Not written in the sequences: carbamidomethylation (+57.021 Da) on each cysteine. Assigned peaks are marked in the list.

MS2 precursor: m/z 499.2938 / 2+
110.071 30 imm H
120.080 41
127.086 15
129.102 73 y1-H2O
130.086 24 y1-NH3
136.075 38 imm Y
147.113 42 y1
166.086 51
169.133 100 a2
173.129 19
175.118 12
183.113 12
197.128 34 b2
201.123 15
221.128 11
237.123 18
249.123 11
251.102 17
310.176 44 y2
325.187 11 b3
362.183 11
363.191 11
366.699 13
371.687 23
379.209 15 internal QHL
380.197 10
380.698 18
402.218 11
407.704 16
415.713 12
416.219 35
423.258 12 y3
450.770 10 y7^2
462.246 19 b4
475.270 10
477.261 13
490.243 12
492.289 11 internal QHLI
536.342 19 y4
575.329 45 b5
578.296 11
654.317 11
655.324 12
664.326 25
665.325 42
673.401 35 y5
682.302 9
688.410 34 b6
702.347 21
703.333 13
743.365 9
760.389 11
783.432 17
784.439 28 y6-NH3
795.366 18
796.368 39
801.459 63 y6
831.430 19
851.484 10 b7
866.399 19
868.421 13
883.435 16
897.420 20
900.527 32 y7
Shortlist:
* PVQHLIYK - very high
Formula: C48H76N12O11 | Species: Homo sapiens

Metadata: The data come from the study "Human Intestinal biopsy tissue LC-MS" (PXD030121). Organism: Homo sapiens. Biopsy ground in liquid nitrogen, TCA/acetone precipitation, urea solubilisation, reduction/alkylation, trypsin digestion; EASY-nLC 1200 nanoflow LC, Orbitrap Exploris 480, label-free. enzyme=trypsin. Recorded with HCD fragmentation (instrument: Orbitrap Exploris 480).